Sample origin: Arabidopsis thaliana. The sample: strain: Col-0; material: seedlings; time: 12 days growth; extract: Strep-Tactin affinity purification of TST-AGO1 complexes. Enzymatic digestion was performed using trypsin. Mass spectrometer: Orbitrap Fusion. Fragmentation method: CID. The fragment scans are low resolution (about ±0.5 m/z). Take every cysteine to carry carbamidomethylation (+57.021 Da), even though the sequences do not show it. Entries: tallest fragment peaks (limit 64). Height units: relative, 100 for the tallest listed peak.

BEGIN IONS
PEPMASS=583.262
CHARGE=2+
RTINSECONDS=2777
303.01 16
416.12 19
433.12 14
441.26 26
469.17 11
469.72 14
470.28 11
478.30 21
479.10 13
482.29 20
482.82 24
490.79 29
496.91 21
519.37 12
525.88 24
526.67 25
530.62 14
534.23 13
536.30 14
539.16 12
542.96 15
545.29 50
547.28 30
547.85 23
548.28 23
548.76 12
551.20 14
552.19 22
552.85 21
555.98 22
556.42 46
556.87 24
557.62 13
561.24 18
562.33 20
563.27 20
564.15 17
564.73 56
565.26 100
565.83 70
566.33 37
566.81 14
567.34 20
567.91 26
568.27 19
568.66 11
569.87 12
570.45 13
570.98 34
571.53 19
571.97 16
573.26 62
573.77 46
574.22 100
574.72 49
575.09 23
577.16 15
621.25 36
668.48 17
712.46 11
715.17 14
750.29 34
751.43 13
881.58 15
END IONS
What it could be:
1. [Acetyl]-MELESTSNGR | high, 99%
Calculated monoisotopic mass: 1164.5081 Da; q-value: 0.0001; Neutral mass: 1164.509 Da; Order not fixed by the main ion series: S7-R10
Annotated peaks: 303.01 is b2; 416.12 is b3; 433.12 is y4; 496.91 is y9(2+); 534.23 is y5; 545.29 is b4; 574.22 is precursor-H2O(2+); 621.25 is y6; 715.17 is b6-H2O; 750.29 is y7; 751.43 is y7+i